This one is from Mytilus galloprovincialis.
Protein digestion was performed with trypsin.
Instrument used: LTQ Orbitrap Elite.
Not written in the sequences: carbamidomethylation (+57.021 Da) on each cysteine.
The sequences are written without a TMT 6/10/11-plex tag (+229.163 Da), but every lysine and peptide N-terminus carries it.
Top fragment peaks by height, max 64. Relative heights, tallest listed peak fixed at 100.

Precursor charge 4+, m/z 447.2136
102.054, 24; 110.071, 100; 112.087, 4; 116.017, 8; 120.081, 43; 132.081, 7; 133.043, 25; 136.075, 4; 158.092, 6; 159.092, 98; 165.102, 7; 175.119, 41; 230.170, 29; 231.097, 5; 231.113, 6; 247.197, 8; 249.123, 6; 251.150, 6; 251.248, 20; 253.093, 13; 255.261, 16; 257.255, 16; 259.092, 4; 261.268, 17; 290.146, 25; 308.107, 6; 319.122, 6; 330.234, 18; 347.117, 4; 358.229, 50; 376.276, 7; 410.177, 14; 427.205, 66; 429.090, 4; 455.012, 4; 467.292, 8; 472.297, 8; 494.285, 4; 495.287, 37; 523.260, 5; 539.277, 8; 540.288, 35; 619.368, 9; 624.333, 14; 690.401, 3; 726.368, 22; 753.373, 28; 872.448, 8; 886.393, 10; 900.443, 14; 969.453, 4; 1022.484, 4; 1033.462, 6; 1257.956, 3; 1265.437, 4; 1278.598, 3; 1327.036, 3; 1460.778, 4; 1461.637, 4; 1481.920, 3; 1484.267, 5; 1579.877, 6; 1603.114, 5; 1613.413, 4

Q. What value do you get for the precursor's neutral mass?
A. With 1.00728 as the proton mass, (m/z − 1.00728) × 4 = 1784.825 Da.

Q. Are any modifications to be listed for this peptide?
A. None to report.

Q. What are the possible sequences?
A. QHEEFCWLHDR (0.99)

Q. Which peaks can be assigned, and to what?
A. 102.054 is imm(E), 110.071 is imm(H), 112.087 is imm(R-NH3), 120.081 is imm(F), 133.043 is imm(C(cam)), 158.092 is y1-NH3, 159.092 is imm(W), 175.119 is y1, 230.170 is whole tag, 231.097 is int. EE-CO, 251.150 is int. LH, 253.093 is int. HD, 259.092 is int. EE, 290.146 is y2, 308.107 is int. FC, 319.122 is int. CW-CO, 330.234 is a1, 347.117 is int. CW, 358.229 is b1, 410.177 is y3-NH3, 427.205 is y3, 467.292 is a2, 495.287 is b2, 523.260 is y4-NH3, 540.288 is y4, 624.333 is b3, 726.368 is y5, 753.373 is b4, 872.448 is a5, 886.393 is y6, 900.443 is b5, 1033.462 is y7